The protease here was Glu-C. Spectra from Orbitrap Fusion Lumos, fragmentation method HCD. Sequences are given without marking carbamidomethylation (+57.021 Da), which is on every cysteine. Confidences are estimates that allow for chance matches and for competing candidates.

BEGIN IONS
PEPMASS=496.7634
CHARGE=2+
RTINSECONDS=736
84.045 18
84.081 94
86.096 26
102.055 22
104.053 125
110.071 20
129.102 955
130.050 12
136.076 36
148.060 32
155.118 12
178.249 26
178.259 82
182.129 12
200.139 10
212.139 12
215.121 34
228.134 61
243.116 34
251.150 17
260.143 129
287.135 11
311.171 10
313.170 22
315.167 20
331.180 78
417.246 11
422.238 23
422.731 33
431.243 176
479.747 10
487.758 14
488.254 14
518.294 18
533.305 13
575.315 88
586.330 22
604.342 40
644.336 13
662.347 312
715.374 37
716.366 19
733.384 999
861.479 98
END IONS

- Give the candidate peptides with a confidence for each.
  MKASGTLRE (confident)

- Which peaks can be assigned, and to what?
  84.045 E-H2O immonium | 84.081 K-NH3 immonium | 86.096 L/I immonium | 102.055 E immonium | 104.053 M immonium | 130.050 y1-H2O+ | 148.060 y1+ | 200.139 int KA | 243.116 b2-NH3+ | 260.143 b2+ | 287.135 y2-NH3+ | 313.170 b3-H2O+ | 331.180 b3+ | 417.246 y3+ | 422.238 y8-H2O++ | 422.731 y8-NH3++ | 431.243 y8++ | 487.758 parent-H2O++ | 488.254 parent-NH3++ | 518.294 y4+ | 575.315 y5+ | 644.336 y6-H2O+ | 662.347 y6+ | 715.374 y7-H2O+ | 733.384 y7+ | 861.479 y8+

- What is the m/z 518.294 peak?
  m/z 518.294, ion y4+, the last 4 residues (TLRE), charge 1+.

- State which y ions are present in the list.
  y1, y3, y4, y5, y6, y7 and y8.